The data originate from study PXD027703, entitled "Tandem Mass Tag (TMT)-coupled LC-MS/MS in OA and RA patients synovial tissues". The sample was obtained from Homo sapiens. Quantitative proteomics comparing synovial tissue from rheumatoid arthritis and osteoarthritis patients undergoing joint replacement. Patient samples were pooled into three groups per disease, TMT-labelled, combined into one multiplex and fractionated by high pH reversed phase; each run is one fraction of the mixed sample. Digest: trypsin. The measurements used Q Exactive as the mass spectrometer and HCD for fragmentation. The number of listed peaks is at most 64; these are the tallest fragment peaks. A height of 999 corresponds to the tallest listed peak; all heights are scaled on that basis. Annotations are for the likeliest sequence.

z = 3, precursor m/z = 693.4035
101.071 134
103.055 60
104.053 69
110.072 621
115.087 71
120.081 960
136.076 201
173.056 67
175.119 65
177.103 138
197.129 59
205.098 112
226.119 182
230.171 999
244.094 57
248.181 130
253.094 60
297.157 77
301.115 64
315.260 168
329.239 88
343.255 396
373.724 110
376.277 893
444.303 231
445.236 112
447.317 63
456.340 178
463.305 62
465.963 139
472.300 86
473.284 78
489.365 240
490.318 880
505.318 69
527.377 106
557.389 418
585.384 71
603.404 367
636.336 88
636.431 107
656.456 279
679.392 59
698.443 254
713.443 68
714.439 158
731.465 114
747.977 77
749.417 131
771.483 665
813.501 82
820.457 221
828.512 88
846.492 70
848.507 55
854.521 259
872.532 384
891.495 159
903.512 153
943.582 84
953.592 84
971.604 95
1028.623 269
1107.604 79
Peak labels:
  101.071 imm Q
  120.081 imm F
  173.056 int. GD
  177.103 int. GF-CO
  205.098 int. GF
  230.171 tag ion
  244.094 int. DQ
  301.115 int. GDQ
  315.260 a(1)
  343.255 b(1)
  376.277 y(1)
  444.303 b(2)
  490.318 y(2)
  557.389 b(3)
  603.404 y(3)
  656.456 b(4)
  714.439 y(4)-NH3
  731.465 y(4)
  771.483 b(5)
  846.492 y(5)
  854.521 b(6)-H2O
  872.532 b(6)
  903.512 y(6)
  953.592 b(7)-H2O
  971.604 b(7)
  1028.623 b(8)
  1107.604 y(8)
ID: [TMT6plex]-LTIVDTVGFGDQINK[TMT6plex]
Confidence in the match: almost certain
Modifications: a TMT 6/10/11-plex tag on the N-terminus and a TMT 6/10/11-plex tag on K15
Elemental formula: C88[13C]8H158N20[15N]2O28
Theoretical neutral mass: 2077.1825 Da
Share of listed intensity explained: 66%
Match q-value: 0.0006
Protein match: Septin-11 (SEPTIN11, Q9NVA2)
Position in protein: 96-110